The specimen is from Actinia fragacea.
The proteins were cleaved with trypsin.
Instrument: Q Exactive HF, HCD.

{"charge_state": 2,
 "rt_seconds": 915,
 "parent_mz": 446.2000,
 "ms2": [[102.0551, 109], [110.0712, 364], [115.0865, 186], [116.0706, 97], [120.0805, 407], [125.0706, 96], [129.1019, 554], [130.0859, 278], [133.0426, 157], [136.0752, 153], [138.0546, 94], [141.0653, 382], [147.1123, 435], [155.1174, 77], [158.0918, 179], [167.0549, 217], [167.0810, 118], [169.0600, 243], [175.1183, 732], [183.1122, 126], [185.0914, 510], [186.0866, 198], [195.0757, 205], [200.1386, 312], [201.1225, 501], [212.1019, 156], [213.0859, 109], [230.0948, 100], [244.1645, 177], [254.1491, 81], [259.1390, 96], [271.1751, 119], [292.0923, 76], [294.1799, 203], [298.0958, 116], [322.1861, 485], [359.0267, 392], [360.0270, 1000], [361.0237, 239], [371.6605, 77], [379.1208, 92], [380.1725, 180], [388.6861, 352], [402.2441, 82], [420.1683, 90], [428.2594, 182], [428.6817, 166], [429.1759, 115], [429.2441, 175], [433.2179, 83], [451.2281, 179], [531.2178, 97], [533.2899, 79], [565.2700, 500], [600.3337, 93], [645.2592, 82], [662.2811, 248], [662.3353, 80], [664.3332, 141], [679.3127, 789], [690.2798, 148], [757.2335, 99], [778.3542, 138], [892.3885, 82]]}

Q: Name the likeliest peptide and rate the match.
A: DPNNEFR
Certainty: 99%

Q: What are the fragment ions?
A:
m/z 102.0551: immonium E
m/z 120.0805: immonium F
m/z 158.0918: y1-NH3
m/z 175.1183: y1
m/z 185.0914: a2
m/z 195.0757: b2-H2O
m/z 213.0859: b2
m/z 322.1861: y2
m/z 380.1725: y6-NH3 2+
m/z 388.6861: y6 2+
m/z 433.2179: y3-H2O
m/z 451.2281: y3
m/z 565.2700: y4
m/z 662.2811: y5-NH3
m/z 679.3127: y5

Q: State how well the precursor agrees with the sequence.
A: theoretical_mz=446.2014; error=-3.1 ppm.

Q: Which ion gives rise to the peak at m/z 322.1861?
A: m/z 322.1861 is y2: the last 2 residues (FR), charge 1+.

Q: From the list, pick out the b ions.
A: b2.